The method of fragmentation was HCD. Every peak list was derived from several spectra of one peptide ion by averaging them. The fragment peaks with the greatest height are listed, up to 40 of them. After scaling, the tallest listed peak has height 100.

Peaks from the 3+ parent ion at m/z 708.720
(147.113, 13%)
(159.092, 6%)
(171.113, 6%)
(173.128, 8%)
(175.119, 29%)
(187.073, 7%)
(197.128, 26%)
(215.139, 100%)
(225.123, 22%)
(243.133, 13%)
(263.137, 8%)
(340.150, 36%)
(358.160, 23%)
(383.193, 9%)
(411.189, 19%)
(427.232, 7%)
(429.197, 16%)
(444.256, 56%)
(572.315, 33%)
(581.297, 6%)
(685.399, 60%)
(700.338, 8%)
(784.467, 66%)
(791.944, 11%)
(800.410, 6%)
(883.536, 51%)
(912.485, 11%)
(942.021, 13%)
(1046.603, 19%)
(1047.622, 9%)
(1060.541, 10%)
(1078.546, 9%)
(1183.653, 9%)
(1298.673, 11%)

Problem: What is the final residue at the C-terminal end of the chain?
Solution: Arginine [R].

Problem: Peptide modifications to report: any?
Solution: No reportable modification.

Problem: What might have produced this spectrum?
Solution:
#1 ELDALGVKDHYVVIQPTAR, 99%

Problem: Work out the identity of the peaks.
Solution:
int. LG 171.113
y1 175.119
int. DA 187.073
a2 215.139
b2-H2O 225.123
b2 243.133
int. YV 263.137
b3-H2O 340.150
b3 358.160
b4-H2O 411.189
y4-NH3 427.232
b4 429.197
y4 444.256
y5 572.315
b6-H2O 581.297
y6 685.399
y7 784.467
y14 2+ 791.944
y8 883.536
y9 1046.603
y9 13C 1047.622
b10-H2O 1060.541
b10 1078.546
y10 1183.653
y11 1298.673

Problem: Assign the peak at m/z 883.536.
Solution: You are looking at y8 at m/z 883.536, which corresponds to the last 8 residues (VVIQPTAR), charge 1+.